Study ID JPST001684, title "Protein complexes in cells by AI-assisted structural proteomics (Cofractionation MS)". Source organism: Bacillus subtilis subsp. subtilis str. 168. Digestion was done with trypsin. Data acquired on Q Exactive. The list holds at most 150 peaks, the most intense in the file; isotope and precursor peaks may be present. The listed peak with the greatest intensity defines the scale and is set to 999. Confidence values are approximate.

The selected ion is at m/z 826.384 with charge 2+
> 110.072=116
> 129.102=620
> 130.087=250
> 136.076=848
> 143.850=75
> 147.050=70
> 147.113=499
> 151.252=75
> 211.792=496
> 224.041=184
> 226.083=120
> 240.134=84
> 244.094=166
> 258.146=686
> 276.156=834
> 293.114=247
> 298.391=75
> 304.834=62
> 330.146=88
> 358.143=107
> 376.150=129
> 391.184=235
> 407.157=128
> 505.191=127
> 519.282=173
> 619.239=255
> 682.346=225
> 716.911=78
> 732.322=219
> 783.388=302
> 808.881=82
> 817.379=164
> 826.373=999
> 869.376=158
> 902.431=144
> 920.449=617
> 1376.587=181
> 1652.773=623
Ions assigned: 110.072 (Imm-H) | 129.102 (y1-H2O) | 130.087 (y1-NH3) | 136.076 (Imm-Y) | 147.113 (y1) | 226.083 (internal EN-H2O) | 244.094 (internal EN) | 258.146 (y2-H2O) | 276.156 (y2) | 293.114 (internal YE) | 358.143 (b3-H2O) | 376.150 (b3) | 391.184 (y3) | 407.157 (internal YEN) | 505.191 (b4) | 519.282 (y4) | 619.239 (b5) | 682.346 (y5) | 732.322 (b6) | 783.388 (y6) | 817.379 (precursor-H2O 2+) | 869.376 (b7) | 902.431 (y7-H2O) | 920.449 (y7) | 1376.587 (b11)
First choice: (-17.03)-QTYENIHTYKDEK (prob. 0.99)
Modifications: cyclisation to pyroglutamate on the N-terminus; Formula: C73H106N18O26; Explained intensity: 72%; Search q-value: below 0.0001; Precursor neutral mass: 1650.753 Da